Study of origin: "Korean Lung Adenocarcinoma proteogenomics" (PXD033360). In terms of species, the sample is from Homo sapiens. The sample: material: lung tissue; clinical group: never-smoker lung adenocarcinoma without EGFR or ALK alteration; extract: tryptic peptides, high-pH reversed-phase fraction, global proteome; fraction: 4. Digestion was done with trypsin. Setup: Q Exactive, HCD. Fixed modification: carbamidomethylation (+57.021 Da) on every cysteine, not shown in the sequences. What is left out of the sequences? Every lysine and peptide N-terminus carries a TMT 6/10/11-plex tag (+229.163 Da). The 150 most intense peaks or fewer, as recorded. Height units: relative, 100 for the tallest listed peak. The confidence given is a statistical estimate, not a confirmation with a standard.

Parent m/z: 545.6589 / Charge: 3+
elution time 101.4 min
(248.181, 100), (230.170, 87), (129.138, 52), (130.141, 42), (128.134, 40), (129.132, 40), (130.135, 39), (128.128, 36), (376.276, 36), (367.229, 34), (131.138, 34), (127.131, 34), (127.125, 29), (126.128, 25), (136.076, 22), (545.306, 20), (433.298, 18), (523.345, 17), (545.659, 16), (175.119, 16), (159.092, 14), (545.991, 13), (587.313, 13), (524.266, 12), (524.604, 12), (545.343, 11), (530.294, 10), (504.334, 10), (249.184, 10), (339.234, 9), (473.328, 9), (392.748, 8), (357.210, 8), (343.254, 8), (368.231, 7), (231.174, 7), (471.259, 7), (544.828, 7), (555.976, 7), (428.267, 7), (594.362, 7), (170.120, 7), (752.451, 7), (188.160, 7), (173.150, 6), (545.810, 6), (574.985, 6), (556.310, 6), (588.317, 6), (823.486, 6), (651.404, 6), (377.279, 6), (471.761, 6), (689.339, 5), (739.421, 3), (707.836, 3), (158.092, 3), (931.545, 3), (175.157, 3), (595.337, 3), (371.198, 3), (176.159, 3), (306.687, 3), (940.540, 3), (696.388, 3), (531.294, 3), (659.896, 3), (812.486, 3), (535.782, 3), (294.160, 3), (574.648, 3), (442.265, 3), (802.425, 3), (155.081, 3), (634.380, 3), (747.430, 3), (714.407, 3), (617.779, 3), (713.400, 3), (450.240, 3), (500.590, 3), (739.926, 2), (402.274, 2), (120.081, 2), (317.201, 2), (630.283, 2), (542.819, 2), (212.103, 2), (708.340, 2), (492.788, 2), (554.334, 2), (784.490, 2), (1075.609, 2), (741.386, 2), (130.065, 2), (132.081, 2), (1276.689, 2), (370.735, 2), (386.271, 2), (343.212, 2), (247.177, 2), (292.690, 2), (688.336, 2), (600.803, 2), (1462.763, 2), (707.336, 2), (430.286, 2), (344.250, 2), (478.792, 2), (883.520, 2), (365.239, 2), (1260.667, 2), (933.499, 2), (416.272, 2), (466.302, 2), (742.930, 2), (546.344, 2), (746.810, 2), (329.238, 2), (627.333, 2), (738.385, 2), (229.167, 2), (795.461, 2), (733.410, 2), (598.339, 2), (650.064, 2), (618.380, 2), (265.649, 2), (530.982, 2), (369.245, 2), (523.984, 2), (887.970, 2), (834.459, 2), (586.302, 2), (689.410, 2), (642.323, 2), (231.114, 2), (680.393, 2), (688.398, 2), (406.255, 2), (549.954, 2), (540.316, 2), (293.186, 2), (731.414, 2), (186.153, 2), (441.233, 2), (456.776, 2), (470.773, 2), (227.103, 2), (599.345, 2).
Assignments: {"120.08": "F immonium", "126.13": "tag reporter", "127.13": "tag reporter", "127.13": "tag reporter", "128.13": "tag reporter", "128.13": "tag reporter", "129.13": "tag reporter", "129.14": "tag reporter", "130.14": "tag reporter", "130.14": "tag reporter", "131.14": "tag reporter", "230.17": "whole tag", "231.17": "whole tag iso1", "306.69": "b(3)^2", "357.21": "b(4)^2", "376.28": "y(1)", "377.28": "y(1) iso1", "386.27": "b(1)", "442.27": "b(6)^2", "466.30": "b(2)-NH3", "492.79": "b(7)^2", "523.35": "y(2)", "545.66": "precursor^3", "545.99": "precursor^3 iso1", "594.36": "b(3)-H2O", "595.34": "b(3)-NH3", "634.38": "y(3)-NH3", "651.40": "y(3)", "696.39": "b(4)-NH3", "752.45": "y(4)", "784.49": "a(5)", "795.46": "b(5)-NH3", "812.49": "b(5)", "823.49": "y(5)", "883.52": "b(6)"}
Peptide call: RPETVATQFK
Confidence: 99%
Formula: C68[13C]8H125N17[15N]2O20
Theoretical neutral mass: 1633.9557 Da
Precursor mass error: -0.5 ppm
Protein's organism: Homo sapiens
Stretches of unproven order: P2-E3